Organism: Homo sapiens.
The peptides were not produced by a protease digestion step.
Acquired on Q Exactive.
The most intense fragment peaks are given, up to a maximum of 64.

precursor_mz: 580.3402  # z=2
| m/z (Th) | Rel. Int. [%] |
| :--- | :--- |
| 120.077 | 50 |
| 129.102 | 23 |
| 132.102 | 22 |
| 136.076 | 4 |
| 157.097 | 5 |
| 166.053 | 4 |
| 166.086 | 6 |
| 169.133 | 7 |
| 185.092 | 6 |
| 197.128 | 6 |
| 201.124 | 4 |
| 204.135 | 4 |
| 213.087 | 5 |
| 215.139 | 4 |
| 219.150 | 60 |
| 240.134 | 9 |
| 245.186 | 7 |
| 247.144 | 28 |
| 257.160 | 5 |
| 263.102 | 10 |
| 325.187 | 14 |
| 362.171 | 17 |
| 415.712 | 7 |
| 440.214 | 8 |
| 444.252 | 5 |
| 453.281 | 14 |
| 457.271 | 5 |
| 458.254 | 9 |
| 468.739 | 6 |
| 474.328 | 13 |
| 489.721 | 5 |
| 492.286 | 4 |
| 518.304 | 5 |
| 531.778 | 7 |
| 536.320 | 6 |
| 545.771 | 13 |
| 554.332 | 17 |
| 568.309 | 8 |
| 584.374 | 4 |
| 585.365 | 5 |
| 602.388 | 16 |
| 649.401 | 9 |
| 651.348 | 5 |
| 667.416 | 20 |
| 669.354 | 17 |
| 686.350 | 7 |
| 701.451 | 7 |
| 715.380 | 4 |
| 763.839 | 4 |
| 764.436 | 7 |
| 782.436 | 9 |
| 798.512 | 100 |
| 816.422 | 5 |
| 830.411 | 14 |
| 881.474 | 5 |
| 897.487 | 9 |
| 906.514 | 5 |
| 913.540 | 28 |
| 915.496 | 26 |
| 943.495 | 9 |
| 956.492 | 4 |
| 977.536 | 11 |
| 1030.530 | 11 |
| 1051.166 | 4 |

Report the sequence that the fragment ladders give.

Precursor m/z = 580.3402, charge = 2+, neutral mass = 1158.666 Da.

Starting from water plus a proton (19.018), the y series reads from the C-terminus:
y1 132.102: +113.084 = L/I
y2 245.186: +113.084 = L/I
y4 474.328: +229.142 = possibly K + T (order not shown)
y5 602.388: +128.060 = Q
y6 701.451: +99.063 = V
y7 798.512: +97.061 = P
y8 913.540: +115.028 = D
Difference between MH+ and the last y ion: 246.13 = possibly F + V (order not shown)

b ions read from the N-terminal end; the starting point is a proton (1.007):
b2 247.144: +246.137 = possibly F + V (order not shown)
b3 362.171: +115.027 = D
b ion 686.350: +324.179 = residues left unassigned
b ion 915.496: +229.146 = possibly K + T (order not shown)
Last b -> MH+ - H2O (whole peptide): 226.17 = tentatively L/I + L/I

These steps get as far as [246.137 Da]DPVQ[229.146 Da]LL, leaving the gaps open. Mass does not tell L from I, so L stands for either.

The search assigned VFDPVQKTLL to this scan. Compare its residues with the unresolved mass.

- VF: calculated 246.137, observed 246.137
- KT: calculated 229.143, observed 229.146
The peptide's calculated mass is 1158.665 Da.

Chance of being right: 99%
Peak assignments:
* 798.512 = y7
* 219.150 = a2
* 247.144 = b2
* 913.540 = y8
* 915.496 = b8
* 132.102 = y1
* 667.416 = int PVQKTL
* 362.171 = b3
* 554.332 = int PVQKT
* 602.388 = y5
* 325.187 = int PVQ
* 453.281 = int PVQK
* 474.328 = y4
* 263.102 = int FD
* 458.254 = b8^2
* 897.487 = b8-H2O
* 440.214 = int DPVQ
* 701.451 = y6
* 245.186 = y2
* 169.133 = int PV-CO
* 686.350 = b6
* 185.092 = int DP-CO
* 197.128 = int PV
* 257.160 = int QK
* 457.271 = y8^2
* 585.365 = y5-NH3
* 213.087 = int DP
* 215.139 = int TL
* 584.374 = y5-H2O